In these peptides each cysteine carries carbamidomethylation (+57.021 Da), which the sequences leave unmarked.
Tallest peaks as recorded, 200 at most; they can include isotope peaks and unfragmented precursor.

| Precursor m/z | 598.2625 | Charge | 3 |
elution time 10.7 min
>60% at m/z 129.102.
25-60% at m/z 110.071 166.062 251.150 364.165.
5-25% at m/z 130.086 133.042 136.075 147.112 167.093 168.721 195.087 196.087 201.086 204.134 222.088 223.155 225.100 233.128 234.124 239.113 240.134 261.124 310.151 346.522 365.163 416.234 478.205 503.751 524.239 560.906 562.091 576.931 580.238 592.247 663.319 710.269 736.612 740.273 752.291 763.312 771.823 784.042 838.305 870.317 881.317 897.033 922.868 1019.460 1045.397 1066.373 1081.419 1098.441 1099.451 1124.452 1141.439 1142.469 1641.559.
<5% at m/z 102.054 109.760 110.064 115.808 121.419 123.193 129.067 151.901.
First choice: IHSGEKPYECNNCGK
Probability: 99%
PTMs: only the fixed ones; Monoisotopic mass: 1791.7669 Da; Precursor error: -0.7 ppm; Backbone bonds with an ion: 10 of 14; Measured neutral mass: 1791.766 Da
Labelled peaks:
- 102.054: immonium E
- 110.071: immonium H
- 129.102: y1-18
- 130.086: y1-17
- 133.042: immonium C(cam)
- 136.075: immonium Y
- 147.112: y1
- 204.134: y2
- 223.155: a2
- 251.150: b2
- 364.165: y3
- 478.205: y4
- 524.239: b5
- 592.247: y5
- 752.291: y6
- 763.312: y13-17^2
- 771.823: y13^2
- 881.317: y7
- 1141.439: y9

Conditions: Conditions of this sample: run type: standard. Precursor fragmentation: HCD. The peptides are synthetic standards.